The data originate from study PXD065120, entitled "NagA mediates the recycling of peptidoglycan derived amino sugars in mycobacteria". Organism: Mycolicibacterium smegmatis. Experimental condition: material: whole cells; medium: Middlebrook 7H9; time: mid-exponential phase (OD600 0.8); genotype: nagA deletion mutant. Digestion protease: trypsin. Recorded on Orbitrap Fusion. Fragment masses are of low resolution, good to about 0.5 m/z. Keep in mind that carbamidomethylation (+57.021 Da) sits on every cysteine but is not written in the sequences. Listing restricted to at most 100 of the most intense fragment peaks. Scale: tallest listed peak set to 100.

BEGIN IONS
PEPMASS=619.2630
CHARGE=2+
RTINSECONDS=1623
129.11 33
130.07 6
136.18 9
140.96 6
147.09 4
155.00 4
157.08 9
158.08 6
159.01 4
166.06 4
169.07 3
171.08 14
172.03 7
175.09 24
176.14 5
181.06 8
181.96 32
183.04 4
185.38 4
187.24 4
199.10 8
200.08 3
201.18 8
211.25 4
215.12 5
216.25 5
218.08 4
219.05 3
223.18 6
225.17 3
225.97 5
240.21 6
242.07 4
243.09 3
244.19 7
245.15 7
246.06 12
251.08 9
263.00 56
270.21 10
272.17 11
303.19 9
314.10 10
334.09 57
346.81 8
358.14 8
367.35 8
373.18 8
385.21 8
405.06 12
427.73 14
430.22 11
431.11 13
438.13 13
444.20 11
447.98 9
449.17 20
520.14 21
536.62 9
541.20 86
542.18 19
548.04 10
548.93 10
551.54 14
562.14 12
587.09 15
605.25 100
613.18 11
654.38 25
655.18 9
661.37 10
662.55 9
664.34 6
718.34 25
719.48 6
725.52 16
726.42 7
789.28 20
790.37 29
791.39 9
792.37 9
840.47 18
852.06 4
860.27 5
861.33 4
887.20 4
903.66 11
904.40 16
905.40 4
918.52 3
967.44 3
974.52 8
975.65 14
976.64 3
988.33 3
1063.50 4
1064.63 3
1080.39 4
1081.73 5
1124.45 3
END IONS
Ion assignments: 605.25 -> y5+ | 334.09 -> b3+ | 718.34 -> y6+ | 175.09 -> y1+ | 520.14 -> b5+ | 449.17 -> b4+ | 789.28 -> y7+ | 904.40 -> y8+ | 431.11 -> b4-H2O+ | 303.19 -> y5++ | 157.08 -> y1-H2O+ | 719.48 -> y6+ isotope | 1063.50 -> b10+ | 905.40 -> y8+ isotope | 169.07 -> b2-H2O+ | 1064.63 -> b10+ isotope
Candidate: ADM[+15.9949]DALPM[+15.9949]ADR
Estimated confidence: high, 99%
Precursor error: -0.0 ppm
Matched intensity: 28%
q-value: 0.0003
Order not shown by the fragments: A1-M3, P7-D10